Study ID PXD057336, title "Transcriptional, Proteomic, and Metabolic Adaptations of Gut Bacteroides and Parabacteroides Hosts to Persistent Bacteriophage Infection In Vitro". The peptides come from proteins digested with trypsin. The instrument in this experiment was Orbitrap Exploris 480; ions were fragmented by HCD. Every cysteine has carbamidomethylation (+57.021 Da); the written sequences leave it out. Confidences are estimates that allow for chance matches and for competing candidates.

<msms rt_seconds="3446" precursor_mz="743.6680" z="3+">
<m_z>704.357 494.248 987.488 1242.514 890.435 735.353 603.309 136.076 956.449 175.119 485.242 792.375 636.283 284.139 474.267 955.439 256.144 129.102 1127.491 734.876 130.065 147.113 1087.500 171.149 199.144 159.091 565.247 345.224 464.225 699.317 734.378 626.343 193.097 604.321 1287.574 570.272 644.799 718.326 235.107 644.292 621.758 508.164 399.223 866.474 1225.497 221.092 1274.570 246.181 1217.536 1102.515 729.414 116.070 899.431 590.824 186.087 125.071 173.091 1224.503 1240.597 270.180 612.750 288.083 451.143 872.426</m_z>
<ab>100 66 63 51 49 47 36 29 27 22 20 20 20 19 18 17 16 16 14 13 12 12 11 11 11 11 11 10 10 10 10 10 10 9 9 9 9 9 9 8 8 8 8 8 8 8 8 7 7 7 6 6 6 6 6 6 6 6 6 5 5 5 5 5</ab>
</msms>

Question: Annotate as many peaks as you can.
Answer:
  136.076 Imm-Y
  159.091 Imm-W
  175.119 y1
  186.087 b2
  193.097 internal-GY-CO
  221.092 internal-GY
  256.144 internal-PW-CO
  284.139 internal-PW
  288.083 internal-GDD
  345.224 y3
  451.143 internal-YGDD
  474.267 y4
  485.242 y8-H2O^2
  494.248 y8^2
  565.247 b5
  603.309 y5
  612.750 b12-H2O^2
  621.758 b12^2
  636.283 b6
  704.357 y6
  718.326 b7-NH3
  735.353 b7
  792.375 b8
  872.426 y7-H2O
  890.435 y7
  955.439 b9
  987.488 y8
  1102.515 y9
  1127.491 b11
  1217.536 y10
  1224.503 b12-H2O
  1225.497 b12-NH3
  1242.514 b12
  1274.570 y11

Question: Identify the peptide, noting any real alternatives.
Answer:
1. ANQNHAVGYGDDPWTEEAVR 99%